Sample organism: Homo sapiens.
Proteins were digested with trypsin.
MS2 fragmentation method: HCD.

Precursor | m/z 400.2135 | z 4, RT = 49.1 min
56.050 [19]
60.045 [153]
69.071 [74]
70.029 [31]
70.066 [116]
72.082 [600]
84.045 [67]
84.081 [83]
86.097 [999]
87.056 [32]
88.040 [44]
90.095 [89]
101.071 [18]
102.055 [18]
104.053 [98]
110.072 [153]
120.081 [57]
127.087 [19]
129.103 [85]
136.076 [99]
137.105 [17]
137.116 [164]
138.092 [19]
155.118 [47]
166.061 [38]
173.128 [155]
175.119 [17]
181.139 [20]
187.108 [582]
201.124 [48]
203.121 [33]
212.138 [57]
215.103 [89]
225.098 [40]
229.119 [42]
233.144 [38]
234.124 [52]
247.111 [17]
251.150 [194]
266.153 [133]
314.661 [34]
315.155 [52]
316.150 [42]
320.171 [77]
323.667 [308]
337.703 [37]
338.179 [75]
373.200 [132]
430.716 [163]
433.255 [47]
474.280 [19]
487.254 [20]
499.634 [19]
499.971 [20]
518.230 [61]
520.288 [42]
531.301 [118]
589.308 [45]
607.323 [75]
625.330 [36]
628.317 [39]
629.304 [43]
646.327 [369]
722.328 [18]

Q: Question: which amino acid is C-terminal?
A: It is lysine (K).

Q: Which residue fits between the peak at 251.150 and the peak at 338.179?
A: Gap of 87.029 observed, consistent with residue mass 87.032 for serine (S).

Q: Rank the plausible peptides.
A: LHSISSIDVN(deam)GGNRK
Estimated probability: 0.99

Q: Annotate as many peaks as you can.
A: 60.05 = immonium S; 72.08 = immonium V; 84.08 = immonium K-NH3; 86.10 = immonium L/I; 87.06 = immonium N; 88.04 = immonium D; 110.07 = immonium H; 129.10 = y1-H2O; 173.13 = internal-SI-CO; 187.11 = internal-DV-CO; 201.12 = internal-SI; 215.10 = internal-DV; 225.10 = internal-HS; 229.12 = internal-ID; 233.14 = b2-H2O; 251.15 = b2; 266.15 = y5^2; 315.16 = y6-NH3^2; 316.15 = internal-SID; 320.17 = b3-H2O; 323.67 = y6^2; 338.18 = b3; 373.20 = y7^2; 430.72 = y8^2; 433.26 = b4-H2O; 474.28 = y4; 487.25 = y9^2; 520.29 = b5-H2O; 531.30 = y5; 607.32 = b6-H2O; 625.33 = b6; 629.30 = y6-NH3; 646.33 = y6

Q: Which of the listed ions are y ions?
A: y4, y5, y6, y7, y8 and y9.

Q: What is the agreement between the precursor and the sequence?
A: The computed m/z is 400.2128; the error is therefore +1.8 ppm.

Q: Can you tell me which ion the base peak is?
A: For m/z 86.097, the assignment is immonium L/I: the immonium ion of leucine or isoleucine.

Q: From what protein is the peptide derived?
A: Low-density lipoprotein receptor (LDLR, P01130), residues 582 to 596.